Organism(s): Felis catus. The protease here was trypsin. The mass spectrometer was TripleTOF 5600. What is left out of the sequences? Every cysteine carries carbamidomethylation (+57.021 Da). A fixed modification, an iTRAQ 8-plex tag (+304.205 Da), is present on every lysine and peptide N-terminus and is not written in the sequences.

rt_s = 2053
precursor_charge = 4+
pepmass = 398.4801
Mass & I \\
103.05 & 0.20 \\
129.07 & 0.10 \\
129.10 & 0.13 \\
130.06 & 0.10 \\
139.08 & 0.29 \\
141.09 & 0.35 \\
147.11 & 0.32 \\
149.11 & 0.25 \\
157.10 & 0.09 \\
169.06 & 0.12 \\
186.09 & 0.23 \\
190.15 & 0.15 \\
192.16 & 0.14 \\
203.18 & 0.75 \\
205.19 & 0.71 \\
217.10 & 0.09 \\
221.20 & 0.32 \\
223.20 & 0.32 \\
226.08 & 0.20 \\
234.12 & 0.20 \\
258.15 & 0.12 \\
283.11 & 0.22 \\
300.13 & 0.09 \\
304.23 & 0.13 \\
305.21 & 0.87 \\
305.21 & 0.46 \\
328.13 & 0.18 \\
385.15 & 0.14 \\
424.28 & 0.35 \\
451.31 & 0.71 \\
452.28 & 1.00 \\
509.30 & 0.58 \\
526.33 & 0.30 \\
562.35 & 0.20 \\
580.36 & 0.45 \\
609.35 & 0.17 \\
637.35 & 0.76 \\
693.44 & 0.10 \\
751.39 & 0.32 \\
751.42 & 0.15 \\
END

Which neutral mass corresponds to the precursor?
The value is 1589.891 Da, the product of (m/z − 1.00728) and 4.

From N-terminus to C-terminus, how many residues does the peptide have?
8 residues in total.

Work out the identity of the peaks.
451.31,y1
580.36,y2
693.44,y3
452.28,b1
509.30,b2
637.35,b3
751.39,b4
562.35,y2-H2O
424.28,a1
609.35,a3
300.13,int(GQN)

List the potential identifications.
FGQNFLEK
Confidence: 99%